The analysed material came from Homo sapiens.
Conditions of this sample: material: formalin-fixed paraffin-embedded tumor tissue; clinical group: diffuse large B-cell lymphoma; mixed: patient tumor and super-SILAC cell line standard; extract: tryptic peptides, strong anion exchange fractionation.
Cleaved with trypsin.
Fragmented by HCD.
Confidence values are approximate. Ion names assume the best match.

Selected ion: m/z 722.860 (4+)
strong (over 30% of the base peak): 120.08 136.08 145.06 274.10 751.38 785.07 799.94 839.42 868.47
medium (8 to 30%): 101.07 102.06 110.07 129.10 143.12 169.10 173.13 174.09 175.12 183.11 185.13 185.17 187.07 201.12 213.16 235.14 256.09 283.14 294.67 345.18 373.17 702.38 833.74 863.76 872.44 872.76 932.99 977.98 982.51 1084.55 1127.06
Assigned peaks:
274.10 → b_3
799.94 → y_14^2+
839.42 → y_21^3+
136.08 → immonium Y
785.07 → y_20^3+
145.06 → b_2
751.38 → y_19^3+
868.47 → y_15^2+
110.07 → immonium H
102.06 → immonium E
932.99 → y_16^2+
872.76 → y_22^3+ isotope
201.12 → int VT
373.17 → b_4
256.09 → b_3-H2O
187.07 → int GE
101.07 → immonium Q
345.18 → a_4
872.44 → y_22^3+
173.13 → int VT-CO
982.51 → y_17^2+
183.11 → int VT-H2O
175.12 → y_1
294.67 → y_4^2+
Sequences that fit:
  SGEVYTC(cam)QVEHPSVTSPLTVEWRAR - fairly confident
Monoisotopic mass: 2887.3923 Da | Backbone bonds with an ion: 11 of 24 | Taxon: Homo sapiens | Order not fixed by the main ion series: S1-G2, C7-Q8, P12-E21, W22-A24